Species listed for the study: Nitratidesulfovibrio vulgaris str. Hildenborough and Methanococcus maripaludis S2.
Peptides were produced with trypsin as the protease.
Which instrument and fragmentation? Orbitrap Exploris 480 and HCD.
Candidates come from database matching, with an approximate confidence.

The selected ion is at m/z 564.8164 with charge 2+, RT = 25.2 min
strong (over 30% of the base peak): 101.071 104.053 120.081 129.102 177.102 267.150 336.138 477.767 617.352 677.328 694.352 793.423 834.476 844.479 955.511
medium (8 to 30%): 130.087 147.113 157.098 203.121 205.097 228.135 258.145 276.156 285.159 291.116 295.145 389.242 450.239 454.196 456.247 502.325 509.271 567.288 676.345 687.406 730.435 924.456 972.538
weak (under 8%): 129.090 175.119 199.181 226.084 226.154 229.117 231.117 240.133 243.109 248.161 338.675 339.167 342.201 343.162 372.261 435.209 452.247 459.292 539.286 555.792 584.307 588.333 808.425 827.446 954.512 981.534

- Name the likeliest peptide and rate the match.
    GVQNLDLIEK, 0.99

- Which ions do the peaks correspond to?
  - 129.10: a2
- 844.48: y7
- 477.77: y8-H2O++
- 617.35: y5
- 955.51: y8-NH3
- 101.07: imm(Q)
- 972.54: y8
- 730.44: y6
- 157.10: b2
- 147.11: y1
- 276.16: y2
- 502.33: y4
- 389.24: y3
- 258.15: y2-H2O
- 456.25: internal-NLDL
- 285.16: b3
- 228.14: internal-VQ
- 130.09: y1-NH3
- 243.11: internal-QN
- 343.16: internal-NLD
- 827.45: y7-NH3
- 229.12: internal-LD
- 342.20: internal-LDL
Probably co-isolated: GFMVQGGGFTK (2+, m/z 564.78): b2 205.10, y2 248.16, b3 336.14, b4 435.21, y5 509.27, y7 694.35, y8 793.42